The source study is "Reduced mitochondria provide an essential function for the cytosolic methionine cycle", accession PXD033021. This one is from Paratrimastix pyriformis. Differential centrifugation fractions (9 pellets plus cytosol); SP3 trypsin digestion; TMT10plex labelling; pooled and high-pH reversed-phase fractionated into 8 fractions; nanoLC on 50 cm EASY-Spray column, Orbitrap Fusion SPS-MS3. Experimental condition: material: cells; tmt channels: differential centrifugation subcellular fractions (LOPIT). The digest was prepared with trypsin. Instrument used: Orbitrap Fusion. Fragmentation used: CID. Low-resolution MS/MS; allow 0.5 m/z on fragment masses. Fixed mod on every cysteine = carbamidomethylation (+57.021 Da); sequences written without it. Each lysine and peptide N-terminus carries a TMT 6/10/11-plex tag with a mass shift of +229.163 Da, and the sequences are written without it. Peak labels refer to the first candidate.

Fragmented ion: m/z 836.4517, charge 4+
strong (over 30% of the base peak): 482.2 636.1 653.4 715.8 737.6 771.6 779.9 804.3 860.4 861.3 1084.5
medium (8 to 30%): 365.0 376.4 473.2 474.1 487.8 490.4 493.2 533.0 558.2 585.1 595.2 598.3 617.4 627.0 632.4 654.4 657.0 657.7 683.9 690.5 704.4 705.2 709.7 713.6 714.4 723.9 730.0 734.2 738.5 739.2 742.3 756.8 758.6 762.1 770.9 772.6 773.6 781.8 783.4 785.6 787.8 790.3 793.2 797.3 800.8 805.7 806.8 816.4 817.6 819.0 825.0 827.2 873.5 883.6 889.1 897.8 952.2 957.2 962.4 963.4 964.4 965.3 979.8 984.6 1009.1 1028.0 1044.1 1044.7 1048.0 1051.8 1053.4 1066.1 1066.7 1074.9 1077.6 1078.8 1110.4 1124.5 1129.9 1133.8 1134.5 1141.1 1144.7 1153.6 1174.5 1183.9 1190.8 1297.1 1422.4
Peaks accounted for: 376.4: y1 | 482.2: y6^2+ | 490.4: y2 | 558.2: b3 | 636.1: b10^2+ | 653.4: y3 | 654.4: y3 13C | 785.6: b5 | 825.0: b13^2+ | 883.6: y13^2+ | 962.4: y6 | 963.4: y6 13C | 984.6: b7 | 1077.6: y7 | 1084.5: b17^2+ | 1129.9: y17^2+ | 1133.8: b18^2+
Rank 1: NLTVQQATQGFCAYLELVDPLVYNK
Chance of being right: 99%
Runners-up: none
Theoretical neutral mass: 3341.7735 Da | Mass error: +1.2 ppm | Share of listed intensity explained: 22% | Cleavages seen: 13 of 24 | Observed mass: 3341.778 Da | Specificity: one end was not made by the enzyme | Order taken from the database: N1-T3, V4-Q5, Q6-A7, Q9-G10, F11-C12, Y14-L17, P20-V22